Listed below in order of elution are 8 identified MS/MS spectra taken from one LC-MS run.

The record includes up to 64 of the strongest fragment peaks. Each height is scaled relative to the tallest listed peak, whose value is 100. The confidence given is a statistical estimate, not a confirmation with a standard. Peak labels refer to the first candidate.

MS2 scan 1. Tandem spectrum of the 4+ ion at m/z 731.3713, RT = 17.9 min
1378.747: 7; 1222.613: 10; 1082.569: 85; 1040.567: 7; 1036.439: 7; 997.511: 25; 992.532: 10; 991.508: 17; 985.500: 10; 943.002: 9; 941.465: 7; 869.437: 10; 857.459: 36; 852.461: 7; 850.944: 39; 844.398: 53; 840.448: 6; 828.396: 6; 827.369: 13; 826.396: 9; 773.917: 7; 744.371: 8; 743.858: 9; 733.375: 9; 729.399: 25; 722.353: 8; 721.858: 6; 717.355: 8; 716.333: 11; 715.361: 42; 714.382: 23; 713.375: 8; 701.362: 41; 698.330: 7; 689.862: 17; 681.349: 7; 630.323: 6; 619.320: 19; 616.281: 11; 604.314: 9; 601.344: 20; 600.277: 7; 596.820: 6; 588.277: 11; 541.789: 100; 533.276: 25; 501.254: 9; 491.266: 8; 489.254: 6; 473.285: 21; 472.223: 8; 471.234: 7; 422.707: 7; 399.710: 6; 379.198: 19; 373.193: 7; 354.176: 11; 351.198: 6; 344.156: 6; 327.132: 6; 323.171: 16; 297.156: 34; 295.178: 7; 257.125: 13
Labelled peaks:
m/z 473.285: y5
m/z 601.344: y6
m/z 729.399: y7
m/z 857.459: y8
m/z 985.500: y9
m/z 1082.569: y10
m/z 541.789: y10²⁺
m/z 689.862: y13²⁺
m/z 773.917: y15²⁺
m/z 850.944: y17²⁺
m/z 943.002: y19²⁺
m/z 991.508: y20²⁺
m/z 373.193: b3
m/z 501.254: b4
m/z 588.277: b5
m/z 716.333: b6
m/z 844.398: b7
m/z 941.465: b8
m/z 1222.613: b11
m/z 840.448: y8-NH3
m/z 533.276: y10-NH3²⁺
m/z 681.349: y13-NH3²⁺
m/z 698.330: b6-H2O
m/z 826.396: b7-H2O
m/z 827.369: b7-NH3
m/z 257.125: QQ internal
m/z 297.156: PAQ internal
m/z 323.171: QPP internal
m/z 344.156: QQS internal
m/z 354.176: QQP internal
m/z 379.198: PPPS internal
Best candidate: LMQQSQQPPPSPGPAPAQPQQQQGGLAR (prob. 98%)
Source protein: Flagellar hook-length control protein-like C-terminal domain-containing protein (MXAN_2444, Q1D9K9); Location: 41-68

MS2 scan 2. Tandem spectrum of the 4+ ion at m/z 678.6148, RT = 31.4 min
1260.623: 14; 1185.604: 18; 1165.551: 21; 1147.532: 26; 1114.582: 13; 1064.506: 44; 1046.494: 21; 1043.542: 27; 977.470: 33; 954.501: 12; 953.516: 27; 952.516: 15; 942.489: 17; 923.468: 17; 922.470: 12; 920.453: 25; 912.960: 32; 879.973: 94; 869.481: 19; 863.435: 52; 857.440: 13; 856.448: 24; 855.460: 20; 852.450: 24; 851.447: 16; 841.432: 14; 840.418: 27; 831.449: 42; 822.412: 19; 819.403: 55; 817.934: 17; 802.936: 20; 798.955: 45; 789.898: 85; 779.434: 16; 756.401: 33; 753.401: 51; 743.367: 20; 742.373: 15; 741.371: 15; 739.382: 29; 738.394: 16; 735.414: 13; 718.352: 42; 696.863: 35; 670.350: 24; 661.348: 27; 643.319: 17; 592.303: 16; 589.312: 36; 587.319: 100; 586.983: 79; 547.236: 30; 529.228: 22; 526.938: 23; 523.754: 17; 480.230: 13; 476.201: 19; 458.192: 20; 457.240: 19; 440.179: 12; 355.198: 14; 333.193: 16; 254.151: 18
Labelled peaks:
m/z 661.348: y12²⁺
m/z 696.863: y13²⁺
m/z 753.401: y14²⁺
m/z 802.936: y15²⁺
m/z 831.449: y16²⁺
m/z 879.973: y17²⁺
m/z 586.983: y17³⁺
m/z 840.418: b9
m/z 953.516: b10
m/z 523.754: y10-H2O²⁺
m/z 822.412: b9-H2O
m/z 254.151: PGV internal
m/z 587.319: y17³⁺ M+1
Best candidate: LSVNPQSGGLPGVLATRPGDFGLTETK (prob. 90%)
Further peaks fit a co-eluting peptide: INTQWLLTSGTTEANAWK (3+, m/z 678.68): y2 333.193, b4 457.240, y5 589.312, b5 643.319, y6 718.352, b6 756.401, y7 819.403, y8 920.453, y9 977.470, y10 1064.506, y11 1165.551

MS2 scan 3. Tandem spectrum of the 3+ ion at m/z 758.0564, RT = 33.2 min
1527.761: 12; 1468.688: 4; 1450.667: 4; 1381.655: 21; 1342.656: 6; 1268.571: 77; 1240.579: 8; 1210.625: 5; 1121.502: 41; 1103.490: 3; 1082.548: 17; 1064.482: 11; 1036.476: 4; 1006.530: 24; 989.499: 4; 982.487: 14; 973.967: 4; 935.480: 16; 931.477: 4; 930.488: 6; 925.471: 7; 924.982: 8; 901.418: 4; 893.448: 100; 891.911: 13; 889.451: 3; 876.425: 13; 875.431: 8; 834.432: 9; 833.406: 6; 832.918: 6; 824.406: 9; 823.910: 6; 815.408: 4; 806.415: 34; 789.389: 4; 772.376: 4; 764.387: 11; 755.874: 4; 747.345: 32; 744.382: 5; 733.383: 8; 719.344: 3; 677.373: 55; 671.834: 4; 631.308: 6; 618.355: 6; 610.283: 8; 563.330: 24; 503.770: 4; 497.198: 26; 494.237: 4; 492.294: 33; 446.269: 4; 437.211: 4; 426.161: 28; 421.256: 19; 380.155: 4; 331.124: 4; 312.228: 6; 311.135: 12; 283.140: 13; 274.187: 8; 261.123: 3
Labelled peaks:
m/z 446.269: y4
m/z 618.355: y6
m/z 733.383: y7
m/z 834.432: y8
m/z 935.480: y9
m/z 1082.548: y10
m/z 1342.656: y12
m/z 671.834: y12²⁺
m/z 312.228: b3
Best candidate: VVIFAAGTGNPYFTTDTAASLR (prob. 90%)
Source protein: Uridylate kinase (pyrH, Q1D1I1); Location: 133-154

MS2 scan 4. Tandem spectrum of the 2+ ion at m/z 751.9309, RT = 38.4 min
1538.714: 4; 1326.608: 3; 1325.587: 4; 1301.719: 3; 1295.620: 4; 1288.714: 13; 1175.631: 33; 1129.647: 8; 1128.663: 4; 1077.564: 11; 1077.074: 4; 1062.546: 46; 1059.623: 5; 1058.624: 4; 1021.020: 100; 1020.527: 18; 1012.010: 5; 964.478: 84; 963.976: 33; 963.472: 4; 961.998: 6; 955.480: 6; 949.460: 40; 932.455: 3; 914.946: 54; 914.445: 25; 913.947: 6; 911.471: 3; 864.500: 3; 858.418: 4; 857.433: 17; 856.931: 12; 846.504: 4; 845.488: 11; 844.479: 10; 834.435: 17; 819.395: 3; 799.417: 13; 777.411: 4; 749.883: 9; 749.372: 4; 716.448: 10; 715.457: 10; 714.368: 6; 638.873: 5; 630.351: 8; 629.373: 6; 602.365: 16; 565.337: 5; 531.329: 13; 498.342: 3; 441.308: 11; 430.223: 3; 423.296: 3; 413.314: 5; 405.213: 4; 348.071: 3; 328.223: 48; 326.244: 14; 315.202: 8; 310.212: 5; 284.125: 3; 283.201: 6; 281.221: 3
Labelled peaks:
m/z 315.202: y3
m/z 630.351: y6
m/z 777.411: y7
m/z 834.435: y8
m/z 949.460: y9
m/z 1062.546: y10
m/z 1175.631: y11
m/z 1288.714: y12
m/z 328.223: b3
m/z 441.308: b4
m/z 310.212: b3-H2O
m/z 423.296: b4-H2O
m/z 413.314: a4
m/z 284.125: DAP internal
m/z 405.213: GFSL internal
Best candidate: TLIILDGFSLDAPK (prob. 90%)
Source protein: Large ribosomal subunit protein uL4 (rplD, Q1D774); Location: 122-135

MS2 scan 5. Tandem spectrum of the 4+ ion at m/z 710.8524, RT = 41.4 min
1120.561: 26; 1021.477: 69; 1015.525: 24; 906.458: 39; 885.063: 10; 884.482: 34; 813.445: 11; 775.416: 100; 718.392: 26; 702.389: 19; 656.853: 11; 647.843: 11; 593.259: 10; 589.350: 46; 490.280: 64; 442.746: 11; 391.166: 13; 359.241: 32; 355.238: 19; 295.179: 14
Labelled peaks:
m/z 359.241: y3
m/z 490.280: y4
m/z 589.350: y5
m/z 295.179: y5²⁺
m/z 718.392: y6
m/z 775.416: y7
m/z 906.458: y8
m/z 1021.477: y9
m/z 1120.561: y10
m/z 355.238: b3
m/z 813.445: b8
m/z 884.482: b9
m/z 1015.525: b10
Best candidate: LIQAQSTAAMLTTFNEVDMGEVMALR (prob. 90%)
Source protein: Dihydrolipoyllysine-residue succinyltransferase component of 2-oxoglutarate dehydrogenase complex (sucB, Q1CZK2); Location: 185-210

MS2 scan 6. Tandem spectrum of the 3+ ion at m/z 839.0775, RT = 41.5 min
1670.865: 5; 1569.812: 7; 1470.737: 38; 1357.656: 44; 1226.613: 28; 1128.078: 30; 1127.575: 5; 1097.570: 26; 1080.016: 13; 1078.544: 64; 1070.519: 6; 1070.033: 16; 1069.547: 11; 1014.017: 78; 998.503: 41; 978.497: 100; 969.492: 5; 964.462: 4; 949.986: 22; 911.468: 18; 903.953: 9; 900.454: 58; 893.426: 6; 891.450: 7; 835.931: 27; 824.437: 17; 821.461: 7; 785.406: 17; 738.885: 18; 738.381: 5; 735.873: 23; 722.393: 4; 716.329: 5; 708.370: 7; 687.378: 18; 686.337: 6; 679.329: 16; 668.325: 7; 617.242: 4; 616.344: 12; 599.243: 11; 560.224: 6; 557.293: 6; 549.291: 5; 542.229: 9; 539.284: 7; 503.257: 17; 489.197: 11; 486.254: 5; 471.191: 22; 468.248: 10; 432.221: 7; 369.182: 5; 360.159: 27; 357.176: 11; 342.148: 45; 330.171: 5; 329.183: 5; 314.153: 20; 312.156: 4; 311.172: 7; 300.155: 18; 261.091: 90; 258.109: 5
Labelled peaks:
m/z 432.221: y3
m/z 503.257: y4
m/z 616.344: y5
m/z 687.378: y6
m/z 824.437: y7
m/z 911.468: y8
m/z 998.503: y9
m/z 1097.570: y10
m/z 549.291: y10²⁺
m/z 1226.613: y11
m/z 1357.656: y12
m/z 679.329: y12²⁺
m/z 1470.737: y13
m/z 735.873: y13²⁺
m/z 1569.812: y14
m/z 785.406: y14²⁺
m/z 1670.865: y15
m/z 835.931: y15²⁺
m/z 900.454: y16²⁺
m/z 949.986: y17²⁺
m/z 978.497: y18²⁺
m/z 1014.017: y19²⁺
m/z 1078.544: y20²⁺
m/z 1128.078: y21²⁺
m/z 261.091: b2
m/z 360.159: b3
m/z 489.197: b4
m/z 716.329: b7
m/z 891.450: y16-H2O²⁺
m/z 969.492: y18-H2O²⁺
m/z 1070.033: y20-NH3²⁺
m/z 342.148: b3-H2O
m/z 471.191: b4-H2O
m/z 542.229: b5-H2O
m/z 258.109: QE internal
m/z 300.155: VEA internal
m/z 357.176: VEAG internal
Best candidate: EMVEAGVETVIMEVSSHALAQER (prob. 99%)
Source protein: UDP-N-acetylmuramoyl-L-alanyl-D-glutamate--2,6-diaminopimelate ligase (murE, Q1D0S5); Location: 165-187

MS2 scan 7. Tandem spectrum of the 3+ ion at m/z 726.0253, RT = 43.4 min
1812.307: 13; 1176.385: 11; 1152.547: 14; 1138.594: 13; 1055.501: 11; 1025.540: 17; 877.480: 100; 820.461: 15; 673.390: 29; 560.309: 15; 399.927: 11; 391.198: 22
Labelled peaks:
m/z 560.309: y5
m/z 673.390: y6
m/z 820.461: y7
m/z 877.480: y8
m/z 1138.594: y10
m/z 391.198: b3
Best candidate: LNYLSAMMNNFGFLNAVEK (prob. 90%)
Source protein: NADH-quinone oxidoreductase subunit D (nuoD, Q1D8S7); Location: 91-109

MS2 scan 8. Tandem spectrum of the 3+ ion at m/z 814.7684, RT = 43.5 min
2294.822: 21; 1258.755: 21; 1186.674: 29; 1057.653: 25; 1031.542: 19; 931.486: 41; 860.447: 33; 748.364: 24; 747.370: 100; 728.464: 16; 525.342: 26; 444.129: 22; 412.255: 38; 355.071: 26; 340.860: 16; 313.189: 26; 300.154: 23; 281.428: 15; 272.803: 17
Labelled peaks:
m/z 747.370: y7
m/z 860.447: y8
m/z 931.486: y9
m/z 313.189: b3
m/z 412.255: b4
m/z 525.342: b5
m/z 300.154: LGE internal
Best candidate: ALQVLPDDFGTLAAVALGESEAVR (prob. 90%)
Source protein: Polyketide synthase type I (MXAN_3462, Q1D6R4); Location: 334-357

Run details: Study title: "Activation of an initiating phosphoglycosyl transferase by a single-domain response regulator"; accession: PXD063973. Sampled organism(s): Myxococcus xanthus DK 1622. Recorded for this sample: strain: DK1622 background; material: cells. Protease: trypsin. Run on Orbitrap Exploris 480, fragmented with HCD.